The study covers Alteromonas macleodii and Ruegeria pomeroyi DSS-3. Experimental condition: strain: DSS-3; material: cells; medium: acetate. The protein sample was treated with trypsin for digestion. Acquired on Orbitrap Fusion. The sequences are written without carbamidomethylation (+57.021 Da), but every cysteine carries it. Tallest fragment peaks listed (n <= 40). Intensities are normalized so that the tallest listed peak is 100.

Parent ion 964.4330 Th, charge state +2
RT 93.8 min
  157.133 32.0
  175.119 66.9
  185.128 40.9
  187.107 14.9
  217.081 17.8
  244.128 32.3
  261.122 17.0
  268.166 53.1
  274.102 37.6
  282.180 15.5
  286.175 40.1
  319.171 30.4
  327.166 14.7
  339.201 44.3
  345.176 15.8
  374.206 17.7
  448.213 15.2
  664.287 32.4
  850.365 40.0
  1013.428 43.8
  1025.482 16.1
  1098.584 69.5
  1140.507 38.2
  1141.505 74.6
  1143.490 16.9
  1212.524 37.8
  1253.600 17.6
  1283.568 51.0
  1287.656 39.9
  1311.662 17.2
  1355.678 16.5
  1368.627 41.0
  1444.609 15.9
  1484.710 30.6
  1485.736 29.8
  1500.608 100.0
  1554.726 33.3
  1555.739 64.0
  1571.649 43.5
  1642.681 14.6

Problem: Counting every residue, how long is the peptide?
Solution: 18 amino acid residues.

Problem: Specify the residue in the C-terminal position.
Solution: Residue: arginine (R).

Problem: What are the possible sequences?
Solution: ALTAAGCAAQYWSEESGR
ID confidence: high

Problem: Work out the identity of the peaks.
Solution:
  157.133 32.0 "a2"
  175.119 66.9 "y1"
  185.128 40.9 "b2"
  187.107 14.9 "n/a"
  217.081 17.8 "int(SE)"
  244.128 32.3 "int(TAA)"
  261.122 17.0 "n/a"
  268.166 53.1 "b3-H2O"
  274.102 37.6 "int(ESG)"
  282.180 15.5 "n/a"
  286.175 40.1 "b3"
  319.171 30.4 "y3"
  327.166 14.7 "n/a"
  339.201 44.3 "b4-H2O"
  345.176 15.8 "n/a"
  374.206 17.7 "n/a"
  448.213 15.2 "y4"
  664.287 32.4 "y6"
  850.365 40.0 "y7"
  1013.428 43.8 "y8"
  1025.482 16.1 "n/a"
  1098.584 69.5 "n/a"
  1140.507 38.2 "n/a"
  1141.505 74.6 "n/a"
  1143.490 16.9 "n/a"
  1212.524 37.8 "y10"
  1253.600 17.6 "n/a"
  1283.568 51.0 "y11"
  1287.656 39.9 "n/a"
  1311.662 17.2 "n/a"
  1355.678 16.5 "n/a"
  1368.627 41.0 "n/a"
  1444.609 15.9 "n/a"
  1484.710 30.6 "n/a"
  1485.736 29.8 "n/a"
  1500.608 100.0 "y13"
  1554.726 33.3 "n/a"
  1555.739 64.0 "n/a"
  1571.649 43.5 "y14"
  1642.681 14.6 "y15"